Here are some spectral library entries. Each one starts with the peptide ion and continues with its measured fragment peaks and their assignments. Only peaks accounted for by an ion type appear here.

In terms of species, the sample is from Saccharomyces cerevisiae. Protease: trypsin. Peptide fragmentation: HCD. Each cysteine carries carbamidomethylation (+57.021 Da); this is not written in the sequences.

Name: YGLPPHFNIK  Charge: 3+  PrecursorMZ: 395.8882
86.097 59 Imm-L/I
101.108 3 Imm-K
110.072 10 Imm-H
120.081 17 Imm-F
129.103 40 y1-H2O
130.087 23 y1-NH3
136.076 100 Imm-Y
147.114 40 y1
193.099 4 a2
221.094 6 b2
260.199 5 y2
321.173 2 y5-NH3++
329.690 13 y5++
357.217 5 y3-NH3
374.243 5 y3
378.217 27 y6++
399.181 4 int(HFN)
426.743 39 y7++
479.245 3 int(PPHF)
496.237 5 int(PHFN)
512.266 4 int(HFNI)
521.312 12 y4
593.288 7 int(PPHFN)
609.318 5 int(PHFNI)
658.373 12 y5
706.374 5 int(PPHFNI)
755.426 25 y6
852.479 12 y7
Reliability: firm

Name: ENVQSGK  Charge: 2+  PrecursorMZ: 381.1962
72.081 5 Imm-V
84.045 6 Imm-E-H2O
84.081 24 Imm-K-NH3
87.056 1 Imm-N
101.072 1 Imm-Q
101.108 3 Imm-K
102.056 3 a1
129.103 44 y1-H2O
130.087 36 y1-NH3
147.114 100 y1
186.125 1 y2-H2O
204.136 2 y2
226.084 2 b2-H2O
291.169 6 y3
325.154 1 b3-H2O
401.218 1 y4-H2O
402.202 5 y4-NH3
419.229 2 y4
518.299 1 y5
Reliability: firm

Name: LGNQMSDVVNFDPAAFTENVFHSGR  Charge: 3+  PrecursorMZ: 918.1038
120.081 15 Imm-F
141.103 6 int(PA-CO)
169.098 7 int(PA)
171.114 8 b2
175.120 6 y1
214.120 9 int(VN)
232.142 11 y2
240.136 16 int(PAA)
243.110 14 int(NQ)
262.120 14 int(NF)
284.126 8 int(DPA)
285.157 20 b3
300.134 6 int(GNQ)
302.137 14 int(SDV)
319.175 26 y3
377.148 16 int(NFD)
396.191 9 b4-NH3
401.206 12 int(SDVV)
413.217 27 b4
456.235 31 y4
476.217 12 int(VNFD)
523.757 8 y9++
527.233 14 b5-NH3
544.259 17 b5
597.293 15 y10++
603.304 40 y5
632.811 15 y11++
702.373 12 y6
707.851 8 y13-H2O++
708.348 12 y13-NH3++
716.857 100 y13++
746.320 11 b7
774.370 22 y14++
816.417 32 y7
828.364 13 b8-NH3
845.390 16 b8
847.906 15 y15++
904.928 36 y16++
927.439 8 b9-NH3
944.456 10 b9
945.460 28 y8
954.463 41 y17++
1003.997 14 y18++
1046.510 49 y9
1058.501 8 b10
1061.518 16 y19++
1096.519 7 y20-NH3++
1105.026 31 y20++
1170.547 14 y21++
1175.578 7 y10-H2O
1193.579 58 y10
1264.617 32 y11
1320.602 19 b12
1335.659 10 y12
1415.687 6 y13-NH3
1432.707 90 y13
1547.739 22 y14
1808.855 7 y16
Reliability: firm